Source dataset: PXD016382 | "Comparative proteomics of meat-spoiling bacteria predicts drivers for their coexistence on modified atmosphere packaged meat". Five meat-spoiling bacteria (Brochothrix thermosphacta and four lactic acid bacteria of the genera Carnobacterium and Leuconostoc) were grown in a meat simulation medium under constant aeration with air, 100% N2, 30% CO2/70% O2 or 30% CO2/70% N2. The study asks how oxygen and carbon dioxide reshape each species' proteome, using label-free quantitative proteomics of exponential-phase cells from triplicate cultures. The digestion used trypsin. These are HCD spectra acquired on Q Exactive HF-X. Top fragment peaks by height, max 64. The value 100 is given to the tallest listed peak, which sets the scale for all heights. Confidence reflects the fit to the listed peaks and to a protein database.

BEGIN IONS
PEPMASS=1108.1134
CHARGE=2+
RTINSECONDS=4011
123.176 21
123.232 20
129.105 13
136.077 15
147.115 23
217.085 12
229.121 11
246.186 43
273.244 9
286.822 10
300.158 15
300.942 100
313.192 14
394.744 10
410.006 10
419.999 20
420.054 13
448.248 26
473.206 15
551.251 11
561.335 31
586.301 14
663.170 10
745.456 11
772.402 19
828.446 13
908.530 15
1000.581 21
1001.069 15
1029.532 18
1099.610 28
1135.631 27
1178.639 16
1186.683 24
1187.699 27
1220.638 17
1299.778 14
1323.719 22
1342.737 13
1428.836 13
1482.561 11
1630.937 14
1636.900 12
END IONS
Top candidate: SEGQALSDKIAQLEAILSDVK
Match confidence: fairly high
Not ruled out: none close
Modifications: none | Formula: C95H163N25O35 | Calculated monoisotopic mass: 2214.1743 Da | Cleavages seen: 10 of 20 | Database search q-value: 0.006 | Protein match: DNA topoisomerase 4 subunit A (parC, A0A1D2L5Y2) | Location: 440-460 | Protein's organism: Brochothrix thermosphacta | Observed mass: 2214.212 Da | Order not fixed by the main ion series: S1-E2, G3-A5, S7-K9, A11-E14, A15-I16, S18-D19
Identified fragments: 246.186 = y_2 | 561.335 = y_5 | 1099.610 = p-NH3²⁺ | 448.248 = y_4 | 1186.683 = y_11 | 147.115 = y_1 | 1323.719 = b_13-H2O | 1029.532 = b_10 | 473.206 = b_5 | 586.301 = b_6 | 1299.778 = y_12 | 313.192 = internal QAL | 129.105 = y_1-H2O | 1636.900 = b_16-H2O | 217.085 = b_2 | 745.456 = y_7